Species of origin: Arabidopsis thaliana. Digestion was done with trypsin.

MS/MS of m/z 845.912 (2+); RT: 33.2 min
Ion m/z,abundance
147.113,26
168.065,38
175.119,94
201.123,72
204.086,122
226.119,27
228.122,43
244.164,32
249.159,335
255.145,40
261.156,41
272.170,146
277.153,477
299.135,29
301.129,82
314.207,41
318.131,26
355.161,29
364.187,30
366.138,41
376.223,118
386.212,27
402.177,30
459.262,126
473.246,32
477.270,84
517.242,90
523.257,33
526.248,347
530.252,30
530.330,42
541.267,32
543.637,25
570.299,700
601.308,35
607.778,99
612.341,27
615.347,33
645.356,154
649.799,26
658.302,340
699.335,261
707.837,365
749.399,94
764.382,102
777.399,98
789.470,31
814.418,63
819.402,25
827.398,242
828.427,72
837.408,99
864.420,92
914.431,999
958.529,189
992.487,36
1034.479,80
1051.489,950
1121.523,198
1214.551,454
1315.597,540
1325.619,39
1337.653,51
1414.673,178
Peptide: YLVTYHSQEPSNPR (confidence 0.99)
Mods: none; Intensity explained: 82%; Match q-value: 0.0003; Observed mass: 1689.809 Da; Order taken from the database: none
Assigned peaks:
175.12 y1+
201.12 int. VT
249.16 a2+
255.15 y2-NH3+
272.17 y2+
277.15 b2+
299.14 int. PSN
301.13 int. YH
314.21 int. LVT
355.16 int. QEP
364.19 int. VTY
376.22 b3+
386.21 y3+
402.18 int. TYH
459.26 b4-H2O+
473.25 y4+
477.27 b4+
517.24 y9-H2O++
526.25 y9++
570.30 y5+
607.78 y10++
658.30 y11++
699.34 y6+
707.84 y12++
764.38 y13++
827.40 y7+
864.42 b7+
914.43 y8+
992.49 b8+
1051.49 y9+
1121.52 b9+
1214.55 y10+
1315.60 y11+
1414.67 y12+